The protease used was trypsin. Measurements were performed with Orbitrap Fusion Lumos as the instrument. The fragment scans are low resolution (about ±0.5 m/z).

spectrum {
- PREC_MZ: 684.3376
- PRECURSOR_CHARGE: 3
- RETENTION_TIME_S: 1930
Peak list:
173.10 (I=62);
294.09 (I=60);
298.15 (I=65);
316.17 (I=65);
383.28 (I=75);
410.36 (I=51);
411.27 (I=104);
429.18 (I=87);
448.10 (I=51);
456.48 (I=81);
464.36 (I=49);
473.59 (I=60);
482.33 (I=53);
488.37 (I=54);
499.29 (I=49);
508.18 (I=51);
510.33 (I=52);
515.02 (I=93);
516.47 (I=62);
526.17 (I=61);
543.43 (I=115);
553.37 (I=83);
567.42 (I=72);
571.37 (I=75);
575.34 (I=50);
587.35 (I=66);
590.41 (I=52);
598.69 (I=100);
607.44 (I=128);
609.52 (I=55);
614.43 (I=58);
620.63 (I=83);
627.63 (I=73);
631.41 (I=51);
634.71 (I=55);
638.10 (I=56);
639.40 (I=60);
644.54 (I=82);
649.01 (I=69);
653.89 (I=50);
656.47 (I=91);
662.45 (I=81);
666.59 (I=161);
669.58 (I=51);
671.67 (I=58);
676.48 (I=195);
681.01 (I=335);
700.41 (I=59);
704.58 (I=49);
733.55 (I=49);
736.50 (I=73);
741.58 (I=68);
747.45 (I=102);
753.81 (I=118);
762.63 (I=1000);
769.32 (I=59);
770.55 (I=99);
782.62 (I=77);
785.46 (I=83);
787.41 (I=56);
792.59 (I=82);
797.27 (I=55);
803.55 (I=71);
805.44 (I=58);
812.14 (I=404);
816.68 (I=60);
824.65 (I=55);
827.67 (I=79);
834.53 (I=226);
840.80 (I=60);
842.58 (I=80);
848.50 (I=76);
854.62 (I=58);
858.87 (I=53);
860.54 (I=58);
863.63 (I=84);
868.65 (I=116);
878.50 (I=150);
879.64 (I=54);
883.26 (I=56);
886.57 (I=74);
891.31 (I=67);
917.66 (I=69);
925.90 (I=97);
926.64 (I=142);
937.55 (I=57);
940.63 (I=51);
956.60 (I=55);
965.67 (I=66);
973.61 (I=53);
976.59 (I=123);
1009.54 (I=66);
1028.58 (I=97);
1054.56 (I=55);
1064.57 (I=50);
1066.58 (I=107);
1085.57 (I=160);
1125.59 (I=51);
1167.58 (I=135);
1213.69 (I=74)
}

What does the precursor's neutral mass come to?
The neutral mass is 2049.991 Da, from (m/z − 1.00728) × 3.

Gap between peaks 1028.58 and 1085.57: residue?
Taking the difference yields 56.99, in agreement with glycine (G), residue mass 57.02.

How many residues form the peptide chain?
18 amino acid residues.

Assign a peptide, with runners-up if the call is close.
EADLVYFQGH(+57.02)ASPGIYAR
Confidence: 0.90
Alternative assignments: -

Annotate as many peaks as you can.
a2	173.10
b3-18	298.15
b3	316.17
b4-18	411.27
b4	429.18
b5-18	510.33
y9^2	515.02
y10^2	543.43
y11^2	607.44
y6	676.48
y12^2	681.01
y13^2	762.63
y14^2	812.14
y8	834.53
y15^2	868.65
y16^2	925.90
y9	1028.58
y10	1085.57
y11	1213.69

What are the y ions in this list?
y6, y8, y9, y10, y11, y12, y13, y14, y15 and y16.

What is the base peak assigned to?
m/z 762.63 is due to y13^2, that is, the last 13 residues (YFQGHASPGIYAR), charge 2+.

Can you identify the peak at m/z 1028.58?
m/z: 1028.58 | Ion: y9 | Description: the last 9 residues (HASPGIYAR), charge 1+

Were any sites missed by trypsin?
None were missed.